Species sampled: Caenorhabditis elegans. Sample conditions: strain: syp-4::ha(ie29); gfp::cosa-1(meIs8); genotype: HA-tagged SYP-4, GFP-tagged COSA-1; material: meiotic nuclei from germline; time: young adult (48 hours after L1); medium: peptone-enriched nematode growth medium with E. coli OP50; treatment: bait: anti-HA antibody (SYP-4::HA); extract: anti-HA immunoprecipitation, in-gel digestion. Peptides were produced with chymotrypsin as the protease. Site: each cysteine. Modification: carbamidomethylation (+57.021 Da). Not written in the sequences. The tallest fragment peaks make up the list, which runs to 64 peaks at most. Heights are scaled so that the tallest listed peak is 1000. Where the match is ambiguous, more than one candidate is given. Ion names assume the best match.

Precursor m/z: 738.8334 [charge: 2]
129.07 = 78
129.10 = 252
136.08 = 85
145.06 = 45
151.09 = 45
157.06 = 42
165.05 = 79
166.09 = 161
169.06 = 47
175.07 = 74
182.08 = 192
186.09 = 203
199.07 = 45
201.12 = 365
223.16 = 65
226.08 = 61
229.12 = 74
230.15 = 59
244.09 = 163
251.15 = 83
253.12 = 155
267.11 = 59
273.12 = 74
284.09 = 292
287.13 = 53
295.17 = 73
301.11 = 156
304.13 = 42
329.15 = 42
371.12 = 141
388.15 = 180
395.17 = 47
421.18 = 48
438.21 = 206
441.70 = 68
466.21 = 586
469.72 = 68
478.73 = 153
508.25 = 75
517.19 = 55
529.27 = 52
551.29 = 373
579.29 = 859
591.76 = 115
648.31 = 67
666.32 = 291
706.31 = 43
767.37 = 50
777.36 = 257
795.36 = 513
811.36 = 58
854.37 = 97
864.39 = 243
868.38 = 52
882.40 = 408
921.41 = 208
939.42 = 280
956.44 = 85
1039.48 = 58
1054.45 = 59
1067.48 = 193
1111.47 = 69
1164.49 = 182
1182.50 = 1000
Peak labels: 129.07 is b2; 136.08 is imm(Y); 145.06 is internal SG; 182.08 is y1; 186.09 is internal GQ; 201.12 is internal IS; 223.16 is internal HI-CO; 229.12 is internal DI; 244.09 is internal QD; 251.15 is internal HI; 267.11 is internal EH; 273.12 is internal SGQ; 295.17 is y2; 301.11 is internal GQD; 329.15 is b4; 388.15 is internal SGQD; 395.17 is internal GAEH; 438.21 is a5; 441.70 is b9^2; 466.21 is b5; 551.29 is a6; 579.29 is b6; 591.76 is b12^2; 648.31 is b7-H2O; 666.32 is b7; 767.37 is a8; 777.36 is b8-H2O; 795.36 is b8; 864.39 is b9-H2O; 882.40 is b9; 921.41 is b10-H2O; 939.42 is b10; 1039.48 is a11; 1067.48 is b11; 1164.49 is b12-H2O; 1182.50 is b12
Sequence: AGAEHISESGQDIY [secure, 99%]
Modified residues: none
Elemental formula: C62H93N17O25
Calculated mass: 1475.6529 Da
Share of listed intensity explained: 76%
Backbone bonds with an ion: 11 of 13
Source protein: Endoplasmic reticulum-Golgi intermediate compartment protein 2 (ergi-2, G5EEW1)
Position in protein: 284-297
Organism: Caenorhabditis elegans
Order not fixed by the main ion series: A1-G2, A3-E4